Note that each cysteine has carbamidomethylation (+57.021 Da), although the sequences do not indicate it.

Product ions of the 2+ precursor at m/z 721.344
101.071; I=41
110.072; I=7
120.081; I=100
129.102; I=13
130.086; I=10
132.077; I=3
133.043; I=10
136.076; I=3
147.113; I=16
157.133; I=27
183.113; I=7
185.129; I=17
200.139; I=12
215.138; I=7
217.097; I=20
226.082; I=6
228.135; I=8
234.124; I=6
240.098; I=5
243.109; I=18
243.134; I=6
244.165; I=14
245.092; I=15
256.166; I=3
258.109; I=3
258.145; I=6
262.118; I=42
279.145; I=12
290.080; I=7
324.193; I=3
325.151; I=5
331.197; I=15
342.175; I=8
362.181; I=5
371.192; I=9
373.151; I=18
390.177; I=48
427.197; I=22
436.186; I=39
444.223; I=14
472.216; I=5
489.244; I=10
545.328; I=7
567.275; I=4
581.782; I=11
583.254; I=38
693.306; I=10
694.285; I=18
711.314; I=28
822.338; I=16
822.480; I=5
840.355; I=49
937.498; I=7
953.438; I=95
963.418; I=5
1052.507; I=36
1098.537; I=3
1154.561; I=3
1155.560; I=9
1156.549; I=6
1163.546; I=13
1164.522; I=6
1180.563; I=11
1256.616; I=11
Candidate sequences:
- FNQVLEQFCEK | very strong
Molecular formula: C64H96N16O20S | Theoretical neutral mass: 1440.6708 Da | Observed mass: 1440.673 Da | Order taken from the database: F1-N2, C9-E10
Peak annotations:
m/z 147.113: y1
m/z 436.186: y3
m/z 583.254: y4
m/z 711.314: y5
m/z 840.355: y6
m/z 953.438: y7
m/z 1052.507: y8
m/z 1180.563: y9
m/z 262.118: b2
m/z 390.177: b3
m/z 489.244: b4
m/z 129.102: y1-H2O
m/z 130.086: y1-NH3
m/z 258.145: y2-H2O
m/z 693.306: y5-H2O
m/z 694.285: y5-NH3
m/z 822.338: y6-H2O
m/z 1163.546: y9-NH3
m/z 581.782: y9-H2O++
m/z 245.092: b2-NH3
m/z 373.151: b3-NH3
m/z 472.216: b4-NH3
m/z 234.124: a2
m/z 362.181: a3
m/z 200.139: internal QV-CO
m/z 215.138: internal LE-CO
m/z 228.135: internal QV
m/z 240.098: internal EQ-H2O
m/z 243.109: internal NQ
m/z 243.134: internal LE
m/z 258.109: internal EQ
m/z 290.080: internal CE
m/z 342.175: internal NQV
m/z 371.192: internal LEQ
m/z 101.071: imm Q
m/z 120.081: imm F
m/z 133.043: imm C(cam)

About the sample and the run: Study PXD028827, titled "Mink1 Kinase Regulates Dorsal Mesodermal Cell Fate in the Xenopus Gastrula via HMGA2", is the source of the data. The sample originates from Xenopus tropicalis. The data come from LTQ Orbitrap Elite.